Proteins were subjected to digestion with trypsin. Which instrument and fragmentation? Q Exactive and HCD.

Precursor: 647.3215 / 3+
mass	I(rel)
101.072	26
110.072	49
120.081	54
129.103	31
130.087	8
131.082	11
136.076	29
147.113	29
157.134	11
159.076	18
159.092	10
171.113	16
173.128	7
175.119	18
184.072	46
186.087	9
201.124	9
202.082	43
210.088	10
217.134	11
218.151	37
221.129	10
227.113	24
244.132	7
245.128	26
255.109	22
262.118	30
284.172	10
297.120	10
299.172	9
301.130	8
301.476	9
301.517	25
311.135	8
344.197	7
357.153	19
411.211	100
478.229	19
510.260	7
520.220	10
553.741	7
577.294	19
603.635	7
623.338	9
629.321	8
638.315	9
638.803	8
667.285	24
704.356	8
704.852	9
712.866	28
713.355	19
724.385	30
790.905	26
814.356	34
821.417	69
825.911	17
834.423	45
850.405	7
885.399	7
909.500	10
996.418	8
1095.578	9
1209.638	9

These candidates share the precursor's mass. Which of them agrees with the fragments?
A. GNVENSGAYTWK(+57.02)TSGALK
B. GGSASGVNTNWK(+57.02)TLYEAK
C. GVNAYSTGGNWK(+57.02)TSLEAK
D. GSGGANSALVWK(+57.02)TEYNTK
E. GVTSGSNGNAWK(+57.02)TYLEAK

It's B: GGSASGVNTNWK(+57.02)TLYEAK. Matching b and y ions: 1 for A, 12 for B, 2 for C, 2 for D and 6 for E.

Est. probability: 90%
Peak annotations: 129.103 -> y(1)-H2O; 130.087 -> y(1)-NH3; 136.076 -> immonium Y; 147.113 -> y(1); 159.092 -> immonium W; 184.072 -> b(3)-H2O; 201.124 -> y(2)-NH3; 202.082 -> b(3); 218.151 -> y(2); 255.109 -> b(4)-H2O; 510.260 -> y(4); 623.338 -> y(5); 704.356 -> y(11)-NH3 2+; 704.852 -> y(11)-NH3 2+ isotope; 712.866 -> y(11) 2+; 724.385 -> y(6); 790.905 -> y(13) 2+; 825.911 -> y(14)-NH3 2+; 834.423 -> y(14) 2+; 909.500 -> y(7); 1095.578 -> y(8); 1209.638 -> y(9)